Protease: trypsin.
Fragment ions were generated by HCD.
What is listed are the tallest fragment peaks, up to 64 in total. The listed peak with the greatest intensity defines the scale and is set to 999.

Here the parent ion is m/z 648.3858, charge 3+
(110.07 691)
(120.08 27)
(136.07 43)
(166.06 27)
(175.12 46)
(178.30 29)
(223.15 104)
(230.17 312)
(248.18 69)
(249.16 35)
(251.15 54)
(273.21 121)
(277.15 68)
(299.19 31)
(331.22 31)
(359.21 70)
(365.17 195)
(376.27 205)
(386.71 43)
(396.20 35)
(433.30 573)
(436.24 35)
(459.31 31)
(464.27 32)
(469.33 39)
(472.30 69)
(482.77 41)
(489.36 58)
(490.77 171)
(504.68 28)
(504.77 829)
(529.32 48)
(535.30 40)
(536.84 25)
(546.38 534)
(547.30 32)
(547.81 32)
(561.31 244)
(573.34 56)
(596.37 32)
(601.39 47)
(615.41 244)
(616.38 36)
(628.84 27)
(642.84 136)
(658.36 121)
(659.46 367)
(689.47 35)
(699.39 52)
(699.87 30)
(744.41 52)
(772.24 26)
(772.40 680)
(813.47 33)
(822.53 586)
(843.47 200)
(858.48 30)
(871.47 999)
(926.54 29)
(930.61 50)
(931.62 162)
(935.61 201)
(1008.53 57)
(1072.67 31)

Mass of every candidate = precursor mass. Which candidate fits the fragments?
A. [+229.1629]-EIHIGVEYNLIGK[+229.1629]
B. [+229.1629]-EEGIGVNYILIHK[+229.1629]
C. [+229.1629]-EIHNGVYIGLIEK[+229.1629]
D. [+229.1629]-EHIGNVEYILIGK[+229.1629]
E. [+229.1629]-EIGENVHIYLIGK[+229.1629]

E, sequence [+229.1629]-EIGENVHIYLIGK[+229.1629].

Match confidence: confident
Peak annotations: {"b6": 871.47, "b7++": 504.77, "H immonium": 110.07, "b5": 772.40, "y5": 822.53, "y2": 433.30, "y3": 546.38, "y4": 659.46, "whole tag": 230.17, "b8++": 561.31, "y1": 376.27, "y6": 935.61, "a6": 843.47, "b9++": 642.84, "b4": 658.36, "internal HI-CO": 223.15, "b1": 359.21, "b2": 472.30, "internal IY": 277.15, "b7": 1008.53, "internal HI": 251.15, "a5": 744.41, "b3": 529.32, "Y immonium": 136.07, "internal IY-CO": 249.16, "y7": 1072.67, "a1": 331.22, "y7++": 536.84}